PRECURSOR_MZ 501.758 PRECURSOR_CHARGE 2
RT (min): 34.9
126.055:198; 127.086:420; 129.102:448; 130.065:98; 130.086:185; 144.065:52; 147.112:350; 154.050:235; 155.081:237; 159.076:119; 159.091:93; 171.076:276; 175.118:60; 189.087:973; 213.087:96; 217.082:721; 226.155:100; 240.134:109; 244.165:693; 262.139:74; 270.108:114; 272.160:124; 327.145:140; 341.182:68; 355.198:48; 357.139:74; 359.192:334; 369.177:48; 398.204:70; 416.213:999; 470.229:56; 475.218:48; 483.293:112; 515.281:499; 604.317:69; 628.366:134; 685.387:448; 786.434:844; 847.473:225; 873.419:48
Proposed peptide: SETGLVGPDK (99%)
Theoretical neutral mass: 1001.5029 Da | Cleavages seen: 8 of 9 | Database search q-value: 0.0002 | Observed mass: 1001.501 Da | Peptide ends: one end was not made by the enzyme | Order not shown by the fragments: S1-E2
Interpreted peaks:
126.055:198 "?"; 127.086:420 "internal-GP-CO"; 129.102:448 "y1-H2O"; 130.065:98 "?"; 130.086:185 "y1-NH3"; 144.065:52 "?"; 147.112:350 "y1"; 154.050:235 "?"; 155.081:237 "internal-GP"; 159.076:119 "internal-TG"; 159.091:93 "?"; 171.076:276 "?"; 175.118:60 "?"; 189.087:973 "a2"; 213.087:96 "internal-PD"; 217.082:721 "b2"; 226.155:100 "?"; 240.134:109 "?"; 244.165:693 "?"; 262.139:74 "y2"; 270.108:114 "internal-GPD"; 272.160:124 "internal-TGL"; 327.145:140 "?"; 341.182:68 "y3-H2O"; 355.198:48 "?"; 357.139:74 "b4-H2O"; 359.192:334 "y3"; 369.177:48 "internal-VGPD"; 398.204:70 "y4-H2O"; 416.213:999 "y4"; 470.229:56 "b5-H2O"; 475.218:48 "?"; 483.293:112 "?"; 515.281:499 "y5"; 604.317:69 "?"; 628.366:134 "y6"; 685.387:448 "y7"; 786.434:844 "y8"; 847.473:225 "?"; 873.419:48 "?"

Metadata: Source organism: Marchantia polymorpha. Protein cleavage by trypsin. MS/MS on Orbitrap Exploris 480, fragmentation by HCD.